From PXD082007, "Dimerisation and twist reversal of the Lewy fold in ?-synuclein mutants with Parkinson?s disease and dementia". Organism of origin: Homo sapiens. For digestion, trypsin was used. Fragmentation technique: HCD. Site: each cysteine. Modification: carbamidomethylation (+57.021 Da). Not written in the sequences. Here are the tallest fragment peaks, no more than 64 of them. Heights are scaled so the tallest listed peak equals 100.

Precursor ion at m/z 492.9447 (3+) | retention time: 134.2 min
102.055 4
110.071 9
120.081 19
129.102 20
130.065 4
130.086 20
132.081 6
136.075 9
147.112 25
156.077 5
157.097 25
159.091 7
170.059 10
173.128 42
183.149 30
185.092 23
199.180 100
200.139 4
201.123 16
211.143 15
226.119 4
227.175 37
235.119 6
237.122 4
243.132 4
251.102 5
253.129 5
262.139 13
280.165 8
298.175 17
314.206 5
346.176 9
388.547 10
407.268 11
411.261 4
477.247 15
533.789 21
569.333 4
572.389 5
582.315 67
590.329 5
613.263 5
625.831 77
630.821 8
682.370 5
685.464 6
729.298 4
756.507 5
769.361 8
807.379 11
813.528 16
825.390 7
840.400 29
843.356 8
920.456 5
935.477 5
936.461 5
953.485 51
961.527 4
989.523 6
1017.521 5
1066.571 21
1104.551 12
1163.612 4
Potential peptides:
1. LLSPILARYGMDK 99%
Intensity explained: 76%
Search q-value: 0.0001
Protein match: Deubiquitinating protein VCPIP1 (VCPIP1, Q96JH7)
Location: 129-141
Organism: Homo sapiens
Measured neutral mass: 1475.812 Da
Stretches of unproven order: Y9-M11
Identified fragments:
199.18,a2
625.83,y11(2+)
582.32,y10(2+)
953.49,y8
173.13,LS-28 internal
227.18,b2
183.15,PI-28 internal
840.40,y7
157.10,SP-28 internal
147.11,y1
185.09,SP internal
1066.57,y9
533.79,y9(2+)
129.10,y1-18
130.09,y1-17
298.18,LSP internal
201.12,LS internal
211.14,PI internal
477.25,y8(2+)
262.14,y2
388.55,y10(3+)
136.08,imm Y
280.17,LSP-18 internal
769.36,y6
682.37,y12(2+)
314.21,b3
936.46,y8-17
613.26,y5
935.48,y8-18
1163.61,y10
411.26,b4